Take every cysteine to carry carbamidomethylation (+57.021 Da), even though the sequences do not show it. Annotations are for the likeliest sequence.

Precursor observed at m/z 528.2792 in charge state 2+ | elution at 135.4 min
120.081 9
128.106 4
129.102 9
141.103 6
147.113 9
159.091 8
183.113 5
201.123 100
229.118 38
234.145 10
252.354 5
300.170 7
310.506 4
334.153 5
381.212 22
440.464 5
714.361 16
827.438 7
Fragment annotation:
| m/z | ion |
|---|---|
| 201.12 | a2 |
| 229.12 | b2 |
| 381.21 | y3 |
| 714.36 | y5 |
| 234.15 | y2 |
| 147.11 | y1 |
| 129.10 | y1-H2O |
| 120.08 | immonium F |
| 159.09 | immonium W |
| 827.44 | y6 |
| 300.17 | internal LW |
| 334.15 | internal WF |
Best hit: DLLWFFSK (very strong)
Molecular formula: C54H74N10O12
Calculated mass: 1054.5488 Da
Intensity explained: 89%
Protein match: Sterol O-acyltransferase 1 (Soat1, Q61263)
Species: Mus musculus
Precursor neutral mass: 1054.544 Da

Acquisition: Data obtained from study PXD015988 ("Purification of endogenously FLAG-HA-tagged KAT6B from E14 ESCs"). Sampled organism(s): Mus musculus. Sample conditions: strain: E14 embryonic stem cells; material: nuclear extract; genotype: endogenous N-terminal FLAG-HA-tagged Kat6b; treatment: FLAG affinity purification, bait KAT6B; extract: anti-FLAG pull-down eluate, in-gel trypsin digest. For digestion, trypsin was used. Peptides were fragmented with HCD and the spectra were recorded on Orbitrap Fusion Lumos.